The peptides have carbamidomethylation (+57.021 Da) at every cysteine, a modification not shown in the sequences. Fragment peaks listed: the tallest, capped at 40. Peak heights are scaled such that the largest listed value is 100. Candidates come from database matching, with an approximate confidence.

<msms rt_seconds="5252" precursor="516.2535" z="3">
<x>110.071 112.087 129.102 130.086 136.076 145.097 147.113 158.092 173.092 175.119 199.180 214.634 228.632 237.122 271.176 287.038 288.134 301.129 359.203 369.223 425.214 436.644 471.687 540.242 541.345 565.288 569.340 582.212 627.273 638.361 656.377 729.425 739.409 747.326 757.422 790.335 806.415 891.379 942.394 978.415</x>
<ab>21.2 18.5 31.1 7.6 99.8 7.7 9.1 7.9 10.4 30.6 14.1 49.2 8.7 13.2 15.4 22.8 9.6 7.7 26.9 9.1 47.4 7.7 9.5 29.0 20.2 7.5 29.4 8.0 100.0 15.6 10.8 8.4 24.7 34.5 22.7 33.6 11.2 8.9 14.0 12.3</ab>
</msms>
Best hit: TRTPISTYSDSYR [almost certain, 99%]
Modifications: none; Molecular formula: C66H103N19O24; Calculated monoisotopic mass: 1545.7423 Da; Share of listed intensity explained: 63%; Organism: Homo sapiens; Measured neutral mass: 1545.739 Da
Ion assignments:
112.087,R-NH3 immonium
136.076,Y immonium
158.092,y1-NH3
175.119,y1
228.632,b4++
359.203,b3
425.214,y3
540.242,y4
541.345,a5
569.340,b5
627.273,y5
638.361,b6-H2O
656.377,b6
729.425,a7
739.409,b7-H2O
757.422,b7
790.335,y6
891.379,y7
978.415,y8

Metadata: Material from Homo sapiens was analysed. Sample details: material: ejaculated spermatozoa. The digesting enzyme was trypsin. Tandem mass spectra were obtained by HCD.